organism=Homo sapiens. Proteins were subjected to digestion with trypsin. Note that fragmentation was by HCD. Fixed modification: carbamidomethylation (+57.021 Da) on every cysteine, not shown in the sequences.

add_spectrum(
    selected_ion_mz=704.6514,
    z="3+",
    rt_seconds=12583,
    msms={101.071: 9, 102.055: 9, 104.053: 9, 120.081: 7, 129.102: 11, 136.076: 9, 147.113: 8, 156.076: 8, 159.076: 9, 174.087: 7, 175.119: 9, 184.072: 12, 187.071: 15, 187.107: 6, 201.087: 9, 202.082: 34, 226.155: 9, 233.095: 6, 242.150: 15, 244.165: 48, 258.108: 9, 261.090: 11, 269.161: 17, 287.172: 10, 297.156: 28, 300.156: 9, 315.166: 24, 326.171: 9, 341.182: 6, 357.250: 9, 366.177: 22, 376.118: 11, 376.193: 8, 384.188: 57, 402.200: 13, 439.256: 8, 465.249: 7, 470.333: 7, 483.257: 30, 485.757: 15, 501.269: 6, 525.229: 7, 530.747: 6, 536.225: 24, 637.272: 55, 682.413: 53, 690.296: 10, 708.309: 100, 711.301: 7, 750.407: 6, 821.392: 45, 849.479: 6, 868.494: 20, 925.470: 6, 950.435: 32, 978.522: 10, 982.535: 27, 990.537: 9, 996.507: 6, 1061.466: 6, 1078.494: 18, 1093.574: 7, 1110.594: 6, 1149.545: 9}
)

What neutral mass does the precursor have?
2110.932 Da, obtained as 3 × (m/z − 1.00728).

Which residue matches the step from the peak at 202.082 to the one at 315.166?
They sit 113.084 apart, and that matches leucine or isoleucine (L/I) (residue mass 113.084).

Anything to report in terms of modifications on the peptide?
Yes, this peptide has carbamylation on the N-terminus.

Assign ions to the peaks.
y1 175.119; y3 376.193; y4 536.225; y5 637.272; y6 708.309; y7 821.392; y8 950.435; y9 1078.494; b2 202.082; b3 315.166; b4 402.200; b5 501.269; y6-H2O 690.296; y9-NH3 1061.466; y9-H2O^2+ 530.747; b2-H2O 184.072; b3-H2O 297.156; b4-H2O 384.188; b5-H2O 483.257; a2 174.087; a3 287.172; int. SA 159.076; int. SV 187.107; int. ME-CO 233.095; int. QE 258.108; int. ME 261.090; int. MED 376.118; immonium Q 101.071; immonium E 102.055; immonium M 104.053

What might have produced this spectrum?
[Carbamyl]-GTLSVMEDSAQEIATCNSR, probability 99%

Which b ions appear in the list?
b2, b3, b4 and b5.

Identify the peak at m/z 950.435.
Ion y8 is the peak at m/z 950.435: the last 8 residues (EIATCNSR), charge 1+.